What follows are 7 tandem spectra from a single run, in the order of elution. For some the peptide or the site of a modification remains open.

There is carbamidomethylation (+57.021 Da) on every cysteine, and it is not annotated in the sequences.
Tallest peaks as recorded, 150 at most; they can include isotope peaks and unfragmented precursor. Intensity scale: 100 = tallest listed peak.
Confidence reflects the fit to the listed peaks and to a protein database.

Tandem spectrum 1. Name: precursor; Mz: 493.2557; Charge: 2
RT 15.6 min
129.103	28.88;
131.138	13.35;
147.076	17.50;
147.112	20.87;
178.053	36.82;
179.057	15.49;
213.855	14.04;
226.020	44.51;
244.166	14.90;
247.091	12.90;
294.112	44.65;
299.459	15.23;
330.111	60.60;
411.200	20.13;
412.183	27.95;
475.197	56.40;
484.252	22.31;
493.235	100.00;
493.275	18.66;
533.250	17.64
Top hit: no confident match

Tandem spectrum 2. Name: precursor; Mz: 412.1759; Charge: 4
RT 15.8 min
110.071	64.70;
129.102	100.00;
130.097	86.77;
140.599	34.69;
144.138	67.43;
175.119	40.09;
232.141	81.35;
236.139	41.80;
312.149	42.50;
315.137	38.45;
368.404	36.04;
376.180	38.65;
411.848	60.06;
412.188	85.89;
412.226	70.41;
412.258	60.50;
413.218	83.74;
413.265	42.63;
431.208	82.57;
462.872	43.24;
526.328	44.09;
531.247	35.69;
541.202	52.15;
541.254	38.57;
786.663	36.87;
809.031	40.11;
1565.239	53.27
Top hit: unknown

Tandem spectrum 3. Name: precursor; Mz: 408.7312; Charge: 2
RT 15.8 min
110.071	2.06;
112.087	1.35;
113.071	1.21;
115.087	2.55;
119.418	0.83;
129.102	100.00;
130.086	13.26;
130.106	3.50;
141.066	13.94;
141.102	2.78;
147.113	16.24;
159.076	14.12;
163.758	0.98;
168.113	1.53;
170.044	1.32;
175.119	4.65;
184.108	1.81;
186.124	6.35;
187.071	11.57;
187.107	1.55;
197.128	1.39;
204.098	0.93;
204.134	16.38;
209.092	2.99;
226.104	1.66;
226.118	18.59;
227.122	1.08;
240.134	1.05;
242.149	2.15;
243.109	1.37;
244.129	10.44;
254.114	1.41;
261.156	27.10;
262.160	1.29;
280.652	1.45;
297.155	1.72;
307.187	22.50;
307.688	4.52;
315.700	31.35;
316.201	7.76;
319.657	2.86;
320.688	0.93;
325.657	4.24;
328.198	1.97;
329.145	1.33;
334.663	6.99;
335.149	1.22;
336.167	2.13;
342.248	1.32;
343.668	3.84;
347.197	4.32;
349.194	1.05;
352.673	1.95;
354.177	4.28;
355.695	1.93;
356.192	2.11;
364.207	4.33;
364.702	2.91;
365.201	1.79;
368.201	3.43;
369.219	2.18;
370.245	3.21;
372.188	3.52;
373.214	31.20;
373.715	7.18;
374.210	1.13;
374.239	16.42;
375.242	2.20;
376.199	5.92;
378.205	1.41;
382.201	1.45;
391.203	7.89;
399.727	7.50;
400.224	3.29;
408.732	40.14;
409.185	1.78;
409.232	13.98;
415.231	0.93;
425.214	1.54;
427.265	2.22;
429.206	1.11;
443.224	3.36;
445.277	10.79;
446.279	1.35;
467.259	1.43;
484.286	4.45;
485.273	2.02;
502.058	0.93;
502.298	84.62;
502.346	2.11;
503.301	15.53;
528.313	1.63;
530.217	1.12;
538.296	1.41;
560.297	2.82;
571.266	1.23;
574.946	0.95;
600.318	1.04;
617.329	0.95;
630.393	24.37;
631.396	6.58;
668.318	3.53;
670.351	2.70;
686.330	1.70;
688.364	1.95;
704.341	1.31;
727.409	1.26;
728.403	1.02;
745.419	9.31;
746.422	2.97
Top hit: ADKGALGGK [0.90]
Mass error: -2.8 ppm | Bond coverage: 8 of 8
Annotated peaks: {"129.102": "y1-H2O", "130.086": "y1-NH3", "130.106": "y1-H2O isotope", "147.113": "y1", "159.076": "a2", "186.124": "y2-H2O", "187.071": "b2", "187.107": "y2-NH3", "204.134": "y2", "242.149": "internal GAL", "244.129": "y3-NH3", "261.156": "y3", "262.160": "y3 isotope", "297.155": "b3-H2O", "307.187": "y7-NH3++", "307.688": "y7-NH3++ isotope", "315.700": "y7++", "316.201": "y7++ isotope", "354.177": "b4-H2O", "364.207": "y8-H2O++", "364.702": "y8-NH3++", "365.201": "y8-NH3++ isotope", "370.245": "internal KGAL", "372.188": "b4", "373.214": "y8++", "373.715": "y8++ isotope", "374.239": "y4", "375.242": "y4 isotope", "399.727": "precursor-H2O++", "400.224": "precursor-H2O++ isotope", "408.732": "precursor++", "409.232": "precursor++ isotope", "415.231": "a5", "425.214": "b5-H2O", "443.224": "b5", "445.277": "y5", "446.279": "y5 isotope", "485.273": "y6-NH3", "502.298": "y6", "503.301": "y6 isotope", "538.296": "b6-H2O", "630.393": "y7", "631.396": "y7 isotope", "670.351": "b8", "727.409": "y8-H2O", "745.419": "y8", "746.422": "y8 isotope"}

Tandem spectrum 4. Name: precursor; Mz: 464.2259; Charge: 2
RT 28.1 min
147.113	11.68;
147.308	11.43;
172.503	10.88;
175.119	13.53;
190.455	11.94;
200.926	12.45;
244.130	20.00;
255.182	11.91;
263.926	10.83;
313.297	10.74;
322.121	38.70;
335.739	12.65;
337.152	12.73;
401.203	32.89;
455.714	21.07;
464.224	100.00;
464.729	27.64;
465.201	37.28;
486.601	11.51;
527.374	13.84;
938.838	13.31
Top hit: unassigned

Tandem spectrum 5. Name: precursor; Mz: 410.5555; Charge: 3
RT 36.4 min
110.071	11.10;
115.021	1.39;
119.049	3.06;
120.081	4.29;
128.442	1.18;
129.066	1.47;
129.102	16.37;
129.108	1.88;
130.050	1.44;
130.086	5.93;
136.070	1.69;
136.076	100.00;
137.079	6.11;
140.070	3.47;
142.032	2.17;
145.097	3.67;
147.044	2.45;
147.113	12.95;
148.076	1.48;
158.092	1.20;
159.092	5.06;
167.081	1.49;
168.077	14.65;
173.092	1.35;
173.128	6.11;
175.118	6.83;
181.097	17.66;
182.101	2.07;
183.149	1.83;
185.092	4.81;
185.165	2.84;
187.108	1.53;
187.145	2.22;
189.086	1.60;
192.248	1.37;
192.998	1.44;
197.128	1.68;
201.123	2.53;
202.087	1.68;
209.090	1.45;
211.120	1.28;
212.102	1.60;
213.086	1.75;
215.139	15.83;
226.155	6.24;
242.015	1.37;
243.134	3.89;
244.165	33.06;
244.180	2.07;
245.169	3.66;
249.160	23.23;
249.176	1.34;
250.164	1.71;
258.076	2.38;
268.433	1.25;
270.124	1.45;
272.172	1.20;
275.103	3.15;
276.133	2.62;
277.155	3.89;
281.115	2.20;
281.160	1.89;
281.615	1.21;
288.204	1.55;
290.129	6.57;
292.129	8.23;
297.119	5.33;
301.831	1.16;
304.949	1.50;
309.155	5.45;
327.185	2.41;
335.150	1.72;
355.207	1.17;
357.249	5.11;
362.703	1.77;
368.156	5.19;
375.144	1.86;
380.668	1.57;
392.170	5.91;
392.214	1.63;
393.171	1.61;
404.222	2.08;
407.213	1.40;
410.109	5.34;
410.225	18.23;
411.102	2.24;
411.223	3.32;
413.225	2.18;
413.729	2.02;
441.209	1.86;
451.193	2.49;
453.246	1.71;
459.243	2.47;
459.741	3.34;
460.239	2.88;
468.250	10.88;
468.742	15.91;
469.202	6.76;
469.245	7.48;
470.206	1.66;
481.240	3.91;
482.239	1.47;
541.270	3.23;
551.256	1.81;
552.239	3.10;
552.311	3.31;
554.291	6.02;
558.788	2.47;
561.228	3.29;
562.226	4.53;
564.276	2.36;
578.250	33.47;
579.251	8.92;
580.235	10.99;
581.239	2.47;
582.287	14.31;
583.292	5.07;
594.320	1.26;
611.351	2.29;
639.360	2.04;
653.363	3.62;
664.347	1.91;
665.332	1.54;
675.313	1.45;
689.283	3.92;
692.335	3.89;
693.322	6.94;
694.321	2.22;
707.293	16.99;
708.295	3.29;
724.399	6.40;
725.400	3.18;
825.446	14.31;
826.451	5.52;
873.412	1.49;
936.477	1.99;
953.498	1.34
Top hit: unassigned

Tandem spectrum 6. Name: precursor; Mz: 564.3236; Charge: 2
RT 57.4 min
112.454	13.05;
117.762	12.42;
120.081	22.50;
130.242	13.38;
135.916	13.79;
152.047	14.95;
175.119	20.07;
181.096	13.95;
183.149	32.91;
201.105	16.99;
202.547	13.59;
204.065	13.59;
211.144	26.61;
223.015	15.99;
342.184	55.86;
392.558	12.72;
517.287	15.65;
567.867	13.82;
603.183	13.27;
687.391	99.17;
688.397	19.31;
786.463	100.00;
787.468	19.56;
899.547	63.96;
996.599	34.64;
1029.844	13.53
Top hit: MPIVGLGVWR [0.98]
Mass error: +0.5 ppm | Bond coverage: 6 of 9
Annotated peaks: {"175.119": "y1", "183.149": "internal PI-CO", "201.105": "a2", "211.144": "internal PI", "342.184": "b3", "517.287": "y4", "687.391": "y6", "688.397": "y6 isotope", "786.463": "y7", "787.468": "y7 isotope", "899.547": "y8", "996.599": "y9"}

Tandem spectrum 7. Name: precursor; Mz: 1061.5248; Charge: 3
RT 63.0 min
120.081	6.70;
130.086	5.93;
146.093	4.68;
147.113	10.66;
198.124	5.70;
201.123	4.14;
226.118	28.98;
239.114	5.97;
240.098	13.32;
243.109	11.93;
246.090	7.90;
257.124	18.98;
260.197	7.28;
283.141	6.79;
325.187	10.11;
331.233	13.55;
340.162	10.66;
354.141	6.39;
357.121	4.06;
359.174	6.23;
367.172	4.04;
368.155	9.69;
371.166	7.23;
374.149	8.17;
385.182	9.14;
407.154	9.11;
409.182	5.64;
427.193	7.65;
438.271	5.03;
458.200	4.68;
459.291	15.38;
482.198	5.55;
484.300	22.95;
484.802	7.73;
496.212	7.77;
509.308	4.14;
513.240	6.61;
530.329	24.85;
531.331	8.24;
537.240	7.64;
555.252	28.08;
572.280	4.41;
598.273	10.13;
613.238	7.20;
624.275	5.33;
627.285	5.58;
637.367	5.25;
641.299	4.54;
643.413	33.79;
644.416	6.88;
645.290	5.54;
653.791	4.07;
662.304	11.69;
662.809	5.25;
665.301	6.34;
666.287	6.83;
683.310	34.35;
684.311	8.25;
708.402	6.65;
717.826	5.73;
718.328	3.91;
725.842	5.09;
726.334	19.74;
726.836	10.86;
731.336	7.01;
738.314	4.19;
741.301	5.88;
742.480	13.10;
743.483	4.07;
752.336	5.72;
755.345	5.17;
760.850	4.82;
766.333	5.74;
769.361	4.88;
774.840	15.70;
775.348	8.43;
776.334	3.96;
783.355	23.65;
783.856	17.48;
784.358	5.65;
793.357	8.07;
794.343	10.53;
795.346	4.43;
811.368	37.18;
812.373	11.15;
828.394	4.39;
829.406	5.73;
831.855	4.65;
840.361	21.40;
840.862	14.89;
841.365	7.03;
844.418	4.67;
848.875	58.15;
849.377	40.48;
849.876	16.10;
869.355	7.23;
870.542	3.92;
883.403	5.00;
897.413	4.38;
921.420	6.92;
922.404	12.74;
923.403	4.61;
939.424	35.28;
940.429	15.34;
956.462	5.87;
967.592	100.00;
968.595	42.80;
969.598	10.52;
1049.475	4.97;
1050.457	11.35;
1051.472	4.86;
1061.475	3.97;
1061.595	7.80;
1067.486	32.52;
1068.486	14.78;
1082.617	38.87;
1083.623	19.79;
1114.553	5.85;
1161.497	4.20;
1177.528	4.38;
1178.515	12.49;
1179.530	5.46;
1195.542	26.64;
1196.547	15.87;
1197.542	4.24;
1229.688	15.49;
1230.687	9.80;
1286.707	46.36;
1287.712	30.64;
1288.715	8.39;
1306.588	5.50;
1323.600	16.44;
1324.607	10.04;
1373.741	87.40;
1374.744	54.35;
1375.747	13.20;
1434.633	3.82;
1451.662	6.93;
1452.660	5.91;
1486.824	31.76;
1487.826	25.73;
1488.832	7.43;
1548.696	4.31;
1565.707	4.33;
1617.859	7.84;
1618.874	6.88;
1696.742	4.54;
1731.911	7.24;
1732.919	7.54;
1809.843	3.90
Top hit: none found

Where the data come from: The proteins had been digested by trypsin. MS/MS on Orbitrap Exploris 480, fragmentation by HCD.